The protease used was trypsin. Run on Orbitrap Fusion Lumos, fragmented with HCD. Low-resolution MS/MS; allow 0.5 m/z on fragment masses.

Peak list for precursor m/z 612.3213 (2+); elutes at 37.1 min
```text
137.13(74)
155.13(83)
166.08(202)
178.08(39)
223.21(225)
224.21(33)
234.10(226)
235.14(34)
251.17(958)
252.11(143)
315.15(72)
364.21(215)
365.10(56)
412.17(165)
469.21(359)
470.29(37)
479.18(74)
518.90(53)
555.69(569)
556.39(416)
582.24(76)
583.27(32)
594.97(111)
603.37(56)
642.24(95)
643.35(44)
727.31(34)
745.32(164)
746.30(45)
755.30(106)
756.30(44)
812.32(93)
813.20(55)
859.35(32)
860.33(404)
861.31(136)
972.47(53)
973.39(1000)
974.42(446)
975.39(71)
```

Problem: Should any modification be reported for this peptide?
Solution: Yes. Present: carbamidomethylation on C9 and a heavy SILAC label on K10.

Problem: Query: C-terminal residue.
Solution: Lysine, K.

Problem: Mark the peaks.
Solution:
| m/z | ion |
|---|---|
| 137.13 | y1-H2O |
| 155.13 | y1 |
| 223.21 | a2 |
| 234.10 | b2-NH3 |
| 251.17 | b2 |
| 315.15 | y2 |
| 364.21 | b3 |
| 365.10 | b3 isotope |
| 412.17 | y3 |
| 469.21 | y4 |
| 470.29 | y4 isotope |
| 479.18 | b4 |
| 555.69 | y9 2+ |
| 582.24 | y5 |
| 583.27 | y5 isotope |
| 603.37 | prec-H2O 2+ |
| 642.24 | b5 |
| 643.35 | b5 isotope |
| 745.32 | y6 |
| 746.30 | y6 isotope |
| 755.30 | b6 |
| 756.30 | b6 isotope |
| 812.32 | b7 |
| 813.20 | b7 isotope |
| 860.33 | y7 |
| 861.31 | y7 isotope |
| 973.39 | y8 |
| 974.42 | y8 isotope |

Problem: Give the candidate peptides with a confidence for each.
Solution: LHLDYIGPC[+57.0215]K[+8.0142] (confident)

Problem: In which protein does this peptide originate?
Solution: SPARC (SPARC, P20112), residues 138 to 147; number of other genes with the same peptide: 1.

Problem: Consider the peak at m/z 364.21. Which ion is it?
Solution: At m/z 364.21: b3, corresponding to the first 3 residues (LHL), charge 1+.

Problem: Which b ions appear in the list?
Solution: b2, b3, b4, b5, b6 and b7.